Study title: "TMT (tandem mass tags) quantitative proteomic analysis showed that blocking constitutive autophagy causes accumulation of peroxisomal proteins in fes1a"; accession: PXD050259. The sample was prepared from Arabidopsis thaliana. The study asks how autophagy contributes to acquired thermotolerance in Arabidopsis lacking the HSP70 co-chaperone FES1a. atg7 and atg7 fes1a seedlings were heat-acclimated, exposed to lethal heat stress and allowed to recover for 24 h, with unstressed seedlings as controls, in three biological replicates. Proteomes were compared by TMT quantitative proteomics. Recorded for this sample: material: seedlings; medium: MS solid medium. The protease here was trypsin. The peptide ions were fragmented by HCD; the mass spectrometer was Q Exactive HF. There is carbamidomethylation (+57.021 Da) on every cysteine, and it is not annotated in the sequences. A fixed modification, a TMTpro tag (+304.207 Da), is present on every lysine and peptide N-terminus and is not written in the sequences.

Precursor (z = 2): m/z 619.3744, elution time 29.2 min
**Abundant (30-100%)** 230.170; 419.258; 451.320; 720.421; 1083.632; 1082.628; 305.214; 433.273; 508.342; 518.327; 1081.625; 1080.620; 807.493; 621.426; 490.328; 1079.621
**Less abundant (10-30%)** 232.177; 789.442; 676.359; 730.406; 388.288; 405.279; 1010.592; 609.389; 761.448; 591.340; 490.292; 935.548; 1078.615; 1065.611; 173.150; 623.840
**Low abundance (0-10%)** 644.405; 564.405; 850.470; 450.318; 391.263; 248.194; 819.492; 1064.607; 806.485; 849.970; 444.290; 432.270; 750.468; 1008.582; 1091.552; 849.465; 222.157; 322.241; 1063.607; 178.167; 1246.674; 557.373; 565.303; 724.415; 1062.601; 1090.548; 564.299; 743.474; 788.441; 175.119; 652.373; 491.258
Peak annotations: [(305.214, "intact tag"), (391.263, "a2"), (419.258, "b2"), (451.320, "y1"), (490.328, "a3"), (508.342, "y2"), (518.327, "b3"), (720.421, "y4"), (730.406, "b5"), (819.492, "y5")]
Interpretation: GGVPDGK
How sure: 0.55
Alternatives: GVGPDGK 0.15; none of these 0.30
The peaks leave doubt about the order of one residue pair.
Measured neutral mass: 1236.734 Da